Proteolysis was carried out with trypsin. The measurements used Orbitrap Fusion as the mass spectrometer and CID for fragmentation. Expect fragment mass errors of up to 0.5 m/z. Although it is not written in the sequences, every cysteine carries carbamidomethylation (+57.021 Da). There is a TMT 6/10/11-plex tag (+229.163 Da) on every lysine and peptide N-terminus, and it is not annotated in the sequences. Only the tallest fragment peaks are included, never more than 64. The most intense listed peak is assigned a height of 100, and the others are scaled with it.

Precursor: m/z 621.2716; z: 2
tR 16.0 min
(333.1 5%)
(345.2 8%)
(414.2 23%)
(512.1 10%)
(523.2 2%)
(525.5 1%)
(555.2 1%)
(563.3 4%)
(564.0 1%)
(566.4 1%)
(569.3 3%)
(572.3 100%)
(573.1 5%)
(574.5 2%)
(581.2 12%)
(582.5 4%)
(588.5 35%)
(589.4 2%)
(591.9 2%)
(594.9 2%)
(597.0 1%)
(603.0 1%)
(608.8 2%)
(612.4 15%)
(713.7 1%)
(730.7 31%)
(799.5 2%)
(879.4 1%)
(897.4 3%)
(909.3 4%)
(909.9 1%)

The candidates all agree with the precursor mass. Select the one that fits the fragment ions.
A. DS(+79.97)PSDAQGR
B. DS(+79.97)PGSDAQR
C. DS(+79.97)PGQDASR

It is C, DS(+79.97)PGQDASR. Per candidate, the matched b and y ions number 5 for A, 5 for B and 7 for C.

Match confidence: 95%
Explained peaks: {"y3": 333.1, "b1": 345.2, "b2-H3PO4": 414.2, "b2": 512.1, "p-H3PO4++": 572.3, "a3": 581.2, "p-H2O++": 612.4, "y7": 730.7, "y8": 897.4, "b6": 909.3}